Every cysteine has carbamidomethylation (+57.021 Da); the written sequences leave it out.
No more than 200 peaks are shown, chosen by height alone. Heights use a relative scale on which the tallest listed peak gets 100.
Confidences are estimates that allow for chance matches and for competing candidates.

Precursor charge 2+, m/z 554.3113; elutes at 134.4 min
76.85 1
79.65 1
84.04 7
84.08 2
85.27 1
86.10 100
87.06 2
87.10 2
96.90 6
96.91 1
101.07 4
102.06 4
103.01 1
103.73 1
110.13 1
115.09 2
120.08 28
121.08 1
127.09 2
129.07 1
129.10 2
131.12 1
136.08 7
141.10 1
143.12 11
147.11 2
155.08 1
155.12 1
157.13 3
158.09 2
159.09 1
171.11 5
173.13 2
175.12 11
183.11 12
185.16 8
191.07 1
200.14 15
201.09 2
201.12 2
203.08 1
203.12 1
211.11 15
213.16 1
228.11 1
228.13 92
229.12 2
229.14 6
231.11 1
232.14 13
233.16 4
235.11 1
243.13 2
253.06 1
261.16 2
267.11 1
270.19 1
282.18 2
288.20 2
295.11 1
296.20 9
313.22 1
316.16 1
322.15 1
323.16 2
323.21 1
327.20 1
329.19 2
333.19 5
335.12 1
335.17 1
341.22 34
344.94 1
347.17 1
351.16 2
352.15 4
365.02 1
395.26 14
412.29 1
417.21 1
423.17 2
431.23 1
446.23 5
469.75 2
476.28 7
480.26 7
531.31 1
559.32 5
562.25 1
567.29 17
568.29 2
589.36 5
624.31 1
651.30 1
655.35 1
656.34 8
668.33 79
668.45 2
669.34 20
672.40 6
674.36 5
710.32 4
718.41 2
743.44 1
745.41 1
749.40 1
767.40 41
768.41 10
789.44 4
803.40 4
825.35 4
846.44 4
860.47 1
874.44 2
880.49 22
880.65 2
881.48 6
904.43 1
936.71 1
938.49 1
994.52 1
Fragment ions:
- y1, 175.12
- y2, 232.14
- y3, 333.19
- y4, 480.26
- y5, 567.29
- y6, 668.33
- y7, 767.40
- y8, 880.49
- y9, 994.52
- b2, 228.13
- b3, 341.22
- y1-NH3, 158.09
- y3-NH3, 316.16
- y6-NH3, 651.30
- y7-H2O, 749.40
- b2-NH3, 211.11
- b3-H2O, 323.21
- a2, 200.14
- a3, 313.22
- int VT-CO, 173.13
- int VT-H2O, 183.11
- int LV-CO, 185.16
- int VT, 201.12
- int LV, 213.16
- int SF, 235.11
- int NLV, 327.20
- immonium L/I, 86.10
- immonium N, 87.06
- immonium F, 120.08
- immonium L/I iso1, 87.10
- immonium F iso1, 121.08
- b2 iso1, 229.14
- y5 iso1, 568.29
- y6 iso1, 669.34
- y7 iso1, 768.41
Suggested sequence: LNLVTSFTGR
Certainty: very high
Other contenders: none in contention
Mods: none; Calculated mass: 1106.6084 Da; Intensity explained: 71%; Bonds covered: 9 of 9; Measured neutral mass: 1106.608 Da
Probable second peptide in the scan: RLQEEFAAELSTLR/3 at m/z 554.96, with b2 270.19, y2 288.20, y4 476.28, y5 589.36, b5 656.34, y6 718.41, y7 789.44, b6 803.40, b7 874.44

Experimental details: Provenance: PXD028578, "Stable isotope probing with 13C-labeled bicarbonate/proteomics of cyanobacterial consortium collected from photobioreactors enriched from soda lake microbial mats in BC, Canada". Taxon: Phormidium sp. OSCR. Cell pellets lysed in SDT buffer with bead beating and heating; FASP tryptic digestion; nanoLC on 50 cm PepMap C18 column, 260 min gradient, Q Exactive Plus Orbitrap; 13C/12C of peptides by Calis-p. The sample: material: cell pellet; treatment: 13C-bicarbonate (2% 13C); setting: stirred photobioreactor, 16:8 h light:dark. The peptides result from digestion with trypsin. Fragmentation was done with HCD.